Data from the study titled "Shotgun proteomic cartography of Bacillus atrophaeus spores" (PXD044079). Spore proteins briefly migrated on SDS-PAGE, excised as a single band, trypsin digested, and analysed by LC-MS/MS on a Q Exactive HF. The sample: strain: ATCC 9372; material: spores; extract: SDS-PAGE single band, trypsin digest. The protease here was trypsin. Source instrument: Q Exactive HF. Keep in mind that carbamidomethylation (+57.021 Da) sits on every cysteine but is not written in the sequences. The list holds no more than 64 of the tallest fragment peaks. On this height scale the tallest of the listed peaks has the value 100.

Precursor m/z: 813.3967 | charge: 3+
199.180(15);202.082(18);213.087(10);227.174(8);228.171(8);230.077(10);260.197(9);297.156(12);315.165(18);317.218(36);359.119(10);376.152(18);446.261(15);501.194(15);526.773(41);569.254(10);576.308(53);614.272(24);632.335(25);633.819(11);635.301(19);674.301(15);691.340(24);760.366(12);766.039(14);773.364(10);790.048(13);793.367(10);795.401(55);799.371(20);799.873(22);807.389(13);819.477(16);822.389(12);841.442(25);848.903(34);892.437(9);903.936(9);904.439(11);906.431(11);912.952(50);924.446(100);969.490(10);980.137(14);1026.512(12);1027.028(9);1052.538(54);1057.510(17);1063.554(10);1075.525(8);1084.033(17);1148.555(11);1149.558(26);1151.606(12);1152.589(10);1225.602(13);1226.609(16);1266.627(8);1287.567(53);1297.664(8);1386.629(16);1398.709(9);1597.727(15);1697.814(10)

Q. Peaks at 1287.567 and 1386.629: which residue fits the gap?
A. The step is 99.062; valine (V) has residue mass 99.068 and matches it.

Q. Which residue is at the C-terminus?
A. Lysine, symbol K.

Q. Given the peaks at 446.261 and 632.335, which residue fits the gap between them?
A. The difference is 186.074, which corresponds to tryptophan (W), residue mass 186.079.

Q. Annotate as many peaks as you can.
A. 260.20 y2 +LK; 317.22 y3 +G; 446.26 y4 +E; 632.34 y5 +W; 795.40 y6 +Y; 924.45 y7 +E; 1052.54 y8 +K; 526.77 y8^2; 1151.61 y9 +V; 576.31 y9^2; 1266.63 y10 +D; 633.82 y10^2; 691.34 y11^2 +D; 1597.73 y13 +TD; 799.37 y13^2; 848.90 y14^2 +V; 912.95 y15^2 +K; 969.49 y16^2 +I; 1026.51 y17^2 +N; 1084.03 y18^2 +D; 1148.56 y19^2 +E; 766.04 y19^3; 501.19 b5; 614.27 b6 +I; 841.44 b8 +KV; 1057.51 b10 +TD; 1287.57 b12 +DD; 1386.63 b13 +V; 822.39 b15^2 +KE; 903.94 b16^2 +Y; 906.43 y7-18; 904.44 y15-17^2; 1075.53 y18-17^2; 807.39 precursor-18^3; 202.08 DN-28 internal; 228.17 KV internal; 230.08 DN internal; 359.12 EDN internal; 799.87 y13^2 isotope

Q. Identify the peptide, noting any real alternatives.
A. AAEDNIKVTDDDVKEYWEGLK
Certainty: 99%
Alternatives: -